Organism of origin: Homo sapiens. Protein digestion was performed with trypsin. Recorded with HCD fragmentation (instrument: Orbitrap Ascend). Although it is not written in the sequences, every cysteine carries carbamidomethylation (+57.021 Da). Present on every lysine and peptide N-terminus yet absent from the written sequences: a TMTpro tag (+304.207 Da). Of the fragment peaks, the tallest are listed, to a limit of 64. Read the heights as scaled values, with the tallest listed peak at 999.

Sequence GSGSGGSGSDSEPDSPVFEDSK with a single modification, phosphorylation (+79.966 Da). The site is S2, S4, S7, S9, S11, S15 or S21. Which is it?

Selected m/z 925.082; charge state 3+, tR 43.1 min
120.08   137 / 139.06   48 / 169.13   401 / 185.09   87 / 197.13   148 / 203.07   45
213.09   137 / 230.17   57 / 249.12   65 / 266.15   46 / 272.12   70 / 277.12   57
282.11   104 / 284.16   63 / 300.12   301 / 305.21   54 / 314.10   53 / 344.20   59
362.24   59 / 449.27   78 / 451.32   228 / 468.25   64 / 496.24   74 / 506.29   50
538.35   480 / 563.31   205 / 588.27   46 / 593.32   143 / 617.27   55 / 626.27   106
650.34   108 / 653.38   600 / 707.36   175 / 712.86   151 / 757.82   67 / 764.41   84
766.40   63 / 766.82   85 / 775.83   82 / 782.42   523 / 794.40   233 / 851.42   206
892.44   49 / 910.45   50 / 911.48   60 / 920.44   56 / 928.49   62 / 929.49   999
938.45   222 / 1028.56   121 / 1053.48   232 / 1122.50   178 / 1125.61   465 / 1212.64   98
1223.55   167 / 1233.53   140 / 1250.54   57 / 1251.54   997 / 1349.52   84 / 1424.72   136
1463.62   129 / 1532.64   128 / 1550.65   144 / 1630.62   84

When tested against b9+ at 938.45 and b10+ at 1053.48, the placement at S11 holds and the placement at S9 does not. S11 accounts for b7+ at 794.40, b9+ at 938.45 and b10+ at 1053.48, which S7 cannot do. y10++ at 712.86, y8+ at 1212.64 and y10+ at 1424.72 can be matched with the modification on S11, but not with it on S15. The modification resides on S11; written in full, GSGSGGSGSDS[Phospho]EPDSPVFEDSK.

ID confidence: 0.99
Fragment matches: 451.32 -> y1+ +K, 538.35 -> y2+ +S, 653.38 -> y3+ +D, 782.42 -> y4+ +E, 929.49 -> y5+ +F, 1028.56 -> y6+ +V, 1125.61 -> y7+ +P, 563.31 -> y7++, 1212.64 -> y8+ +S, 1424.72 -> y10+ +PD, 712.86 -> y10++, 362.24 -> b1+ +G, 449.27 -> b2+ +S, 506.29 -> b3+ +G, 593.32 -> b4+ +S, 650.34 -> b5+ +G, 707.36 -> b6+ +G, 794.40 -> b7+ +S, 851.42 -> b8+ +G, 938.45 -> b9+ +S, 1053.48 -> b10+ +D, 1349.52 -> b12+ +S[Phospho]E, 764.41 -> y4-H2O+, 911.48 -> y5-H2O+, 920.44 -> b9-H2O+, 1122.50 -> b11-H3PO4+, 1251.54 -> b12-H3PO4+, 1463.62 -> b14-H3PO4+, 1550.65 -> b15-H3PO4+, 1630.62 -> b15-H2O+, 766.40 -> a7+, 910.45 -> a9+, 169.13 -> internal-PV-CO, 185.09 -> internal-SP, 197.13 -> internal-PV, 203.07 -> internal-SD, 213.09 -> internal-PD, 249.12 -> internal-FE-CO, 266.15 -> internal-SPV-H2O, 277.12 -> internal-FE, 282.11 -> internal-PDS-H2O, 284.16 -> internal-SPV, 300.12 -> internal-PDS, 344.20 -> internal-PVF, 496.24 -> internal-PDSPV, 588.27 -> internal-PVFED, 120.08 -> immonium F, 305.21 -> intact tag